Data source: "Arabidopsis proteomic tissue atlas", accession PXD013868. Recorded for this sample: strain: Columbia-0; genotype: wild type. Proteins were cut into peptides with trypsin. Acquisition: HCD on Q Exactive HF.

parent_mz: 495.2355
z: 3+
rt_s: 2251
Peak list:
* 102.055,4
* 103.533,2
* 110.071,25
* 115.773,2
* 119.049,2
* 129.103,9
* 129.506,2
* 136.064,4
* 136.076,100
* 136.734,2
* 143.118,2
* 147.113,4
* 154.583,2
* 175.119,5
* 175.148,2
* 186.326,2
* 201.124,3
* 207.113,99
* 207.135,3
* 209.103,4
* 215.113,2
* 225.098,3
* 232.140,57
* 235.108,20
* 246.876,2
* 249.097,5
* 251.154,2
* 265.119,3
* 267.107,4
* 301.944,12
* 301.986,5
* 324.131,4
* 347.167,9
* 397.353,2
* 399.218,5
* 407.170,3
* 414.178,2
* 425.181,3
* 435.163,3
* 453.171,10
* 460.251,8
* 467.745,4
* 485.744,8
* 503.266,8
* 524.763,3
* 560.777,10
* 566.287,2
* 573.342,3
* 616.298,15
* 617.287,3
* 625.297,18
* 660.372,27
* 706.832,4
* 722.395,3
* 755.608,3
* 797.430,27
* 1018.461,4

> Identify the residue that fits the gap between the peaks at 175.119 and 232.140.
Peak-to-peak difference 57.021; matches glycine (G), residue mass 57.021.

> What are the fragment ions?
175.119,y1 +R
232.140,y2 +G
347.167,y3 +D
460.251,y4 +I
573.342,y5 +L
660.372,y6 +S
797.430,y7 +H
399.218,y7++
467.745,y8++ +H
503.266,y9++ +A
560.777,y10++ +D
625.297,y11++ +E
706.832,y12++ +Y
235.108,b2 +AY
215.113,y2-NH3
616.298,y11-H2O++
207.113,a2
201.124,int(SL)
209.103,int(AH)
225.098,int(HS)
324.131,int(DAH)
453.171,int(EDAH)
102.055,imm E
110.071,imm H
136.076,imm Y

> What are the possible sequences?
AYEDAHHSLIDGR, secure, 99%